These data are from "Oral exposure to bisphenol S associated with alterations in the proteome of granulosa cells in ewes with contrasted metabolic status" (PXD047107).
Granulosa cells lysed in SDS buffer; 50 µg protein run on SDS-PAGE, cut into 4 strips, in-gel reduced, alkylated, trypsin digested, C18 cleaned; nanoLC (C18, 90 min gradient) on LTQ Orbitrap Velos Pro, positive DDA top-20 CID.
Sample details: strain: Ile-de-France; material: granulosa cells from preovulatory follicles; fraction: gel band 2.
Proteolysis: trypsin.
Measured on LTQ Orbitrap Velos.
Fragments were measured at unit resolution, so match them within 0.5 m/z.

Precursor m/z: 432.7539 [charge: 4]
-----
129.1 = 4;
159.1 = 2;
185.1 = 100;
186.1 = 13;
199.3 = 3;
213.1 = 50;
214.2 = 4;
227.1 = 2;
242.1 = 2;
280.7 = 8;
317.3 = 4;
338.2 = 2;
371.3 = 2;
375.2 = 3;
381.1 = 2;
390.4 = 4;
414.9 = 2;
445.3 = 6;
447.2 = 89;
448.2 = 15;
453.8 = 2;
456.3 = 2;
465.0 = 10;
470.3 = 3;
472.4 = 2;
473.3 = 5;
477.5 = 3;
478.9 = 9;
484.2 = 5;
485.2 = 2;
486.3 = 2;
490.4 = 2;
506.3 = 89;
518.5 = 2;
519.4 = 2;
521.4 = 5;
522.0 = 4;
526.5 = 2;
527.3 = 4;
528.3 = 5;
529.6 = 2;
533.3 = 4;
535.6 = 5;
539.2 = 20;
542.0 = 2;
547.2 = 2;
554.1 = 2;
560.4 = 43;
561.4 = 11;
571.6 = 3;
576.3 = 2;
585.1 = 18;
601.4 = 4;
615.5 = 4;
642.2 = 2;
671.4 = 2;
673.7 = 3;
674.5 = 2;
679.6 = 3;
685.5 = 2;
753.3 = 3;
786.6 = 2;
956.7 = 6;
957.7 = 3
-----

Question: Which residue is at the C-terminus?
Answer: K (lysine).

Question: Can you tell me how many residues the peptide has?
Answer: The peptide is 16 residues long.

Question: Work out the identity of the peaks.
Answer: y1-H2O at 129.1; a2 at 185.1; b2 at 213.1; b4 at 371.3; y4 at 447.2; y4 isotope at 448.2; y14+++ at 506.3; y15+++ or b6-NH3 at 539.2; y5 at 560.4; y5 isotope at 561.4; b11++ at 585.1; y11++ at 615.5; y12++ at 679.6; y7 at 786.6

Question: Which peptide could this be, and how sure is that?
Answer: {"LVSAKGEKELLIGNEK": 0.99}

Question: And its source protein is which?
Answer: Fibrinogen alpha chain (JEQ12_007053, A0A835ZZ97), residues 467 to 482; the same sequence is also encoded elsewhere (other genes: 1).

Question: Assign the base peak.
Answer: m/z 185.1 is identified as a2, representing the first 2 residues (LV), charge 1+, minus CO.

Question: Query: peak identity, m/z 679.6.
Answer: You are looking at y12++ at m/z 679.6, which corresponds to the last 12 residues (KGEKELLIGNEK), charge 2+.